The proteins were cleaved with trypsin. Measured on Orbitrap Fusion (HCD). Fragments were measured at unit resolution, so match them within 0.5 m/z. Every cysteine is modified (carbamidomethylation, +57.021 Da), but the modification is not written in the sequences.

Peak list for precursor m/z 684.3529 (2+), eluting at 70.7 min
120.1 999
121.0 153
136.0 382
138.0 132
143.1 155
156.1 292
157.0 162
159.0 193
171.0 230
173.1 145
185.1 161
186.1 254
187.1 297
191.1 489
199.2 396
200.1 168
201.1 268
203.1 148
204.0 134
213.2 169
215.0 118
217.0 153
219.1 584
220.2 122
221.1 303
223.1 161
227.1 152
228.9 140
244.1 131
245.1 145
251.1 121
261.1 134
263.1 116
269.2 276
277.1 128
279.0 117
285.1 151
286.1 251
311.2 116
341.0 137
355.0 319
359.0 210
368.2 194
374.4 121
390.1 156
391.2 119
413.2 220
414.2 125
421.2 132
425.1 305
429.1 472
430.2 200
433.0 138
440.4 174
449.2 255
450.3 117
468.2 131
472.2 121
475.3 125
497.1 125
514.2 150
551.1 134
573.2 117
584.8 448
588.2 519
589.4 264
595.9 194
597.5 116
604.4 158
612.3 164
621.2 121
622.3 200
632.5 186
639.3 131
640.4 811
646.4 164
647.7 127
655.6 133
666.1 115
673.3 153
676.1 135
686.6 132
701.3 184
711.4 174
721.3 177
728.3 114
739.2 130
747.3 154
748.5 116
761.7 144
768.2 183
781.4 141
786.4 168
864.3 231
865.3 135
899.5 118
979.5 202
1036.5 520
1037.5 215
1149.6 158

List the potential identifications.
1) FAIGDYIYGVIH	almost certain

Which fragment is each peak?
[(136.0, "immonium Y"), (138.0, "y1-18"), (156.1, "y1"), (191.1, "a2"), (201.1, "b2-18"), (219.1, "b2"), (269.2, "y2"), (368.2, "y3"), (425.1, "y4"), (588.2, "y5"), (589.4, "y5 13C"), (701.3, "y6"), (979.5, "y8"), (1036.5, "y9"), (1037.5, "y9 13C"), (1149.6, "y10")]

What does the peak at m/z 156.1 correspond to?
mz=156.1; ion=y1; description=the last residue (H), charge 1+